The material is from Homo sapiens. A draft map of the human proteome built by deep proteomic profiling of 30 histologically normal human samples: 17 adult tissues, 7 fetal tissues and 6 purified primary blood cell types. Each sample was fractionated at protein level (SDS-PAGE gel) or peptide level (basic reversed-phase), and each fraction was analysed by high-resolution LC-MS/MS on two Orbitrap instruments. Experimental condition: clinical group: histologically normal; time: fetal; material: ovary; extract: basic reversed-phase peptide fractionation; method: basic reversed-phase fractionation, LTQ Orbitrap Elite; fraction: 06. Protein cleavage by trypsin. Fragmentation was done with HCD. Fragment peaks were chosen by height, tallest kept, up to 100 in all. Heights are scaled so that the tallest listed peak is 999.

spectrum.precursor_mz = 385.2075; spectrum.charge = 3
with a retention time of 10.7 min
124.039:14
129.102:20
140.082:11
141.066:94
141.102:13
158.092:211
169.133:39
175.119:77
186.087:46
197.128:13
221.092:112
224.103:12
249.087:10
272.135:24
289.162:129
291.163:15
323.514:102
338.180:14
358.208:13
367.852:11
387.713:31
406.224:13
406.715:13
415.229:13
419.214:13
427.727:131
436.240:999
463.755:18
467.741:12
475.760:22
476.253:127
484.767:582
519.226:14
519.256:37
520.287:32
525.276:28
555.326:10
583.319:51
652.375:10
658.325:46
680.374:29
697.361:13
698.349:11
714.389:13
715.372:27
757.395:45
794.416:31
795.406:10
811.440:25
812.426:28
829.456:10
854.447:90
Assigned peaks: 175.119: y(1) | 289.162: y(2) | 519.256: y(4) | 338.180: y(5)++ | 387.713: y(6)++ | 436.240: y(7)++ | 291.163: y(7)+++ | 484.767: y(8)++ | 323.514: y(8)+++ | 520.287: y(9)++ | 186.087: b(2) | 272.135: y(2)-NH3 | 658.325: y(5)-NH3 | 757.395: y(6)-NH3 | 854.447: y(7)-NH3 | 427.727: y(7)-NH3++ | 475.760: y(8)-H2O++ | 476.253: y(8)-NH3++ | 158.092: a(2) | 169.133: int(PV-CO) | 197.128: int(PV) | 583.319: int(PVRTE) | 680.374: int(PPVRTE) | 697.361: int(PVRTEN)
Candidate: NAPPVRTENR
Confidence: 99%
Close rivals: n/a
PTMs: none
Molecular formula: C47H80N18O16
Theoretical neutral mass: 1152.6000 Da
Precursor mass error: +0.6 ppm
Protein: Serine/arginine-rich splicing factor 5 (SRSF5, Q13243)
Position in protein: 100-109
Species: Homo sapiens
Neutral mass: 1152.601 Da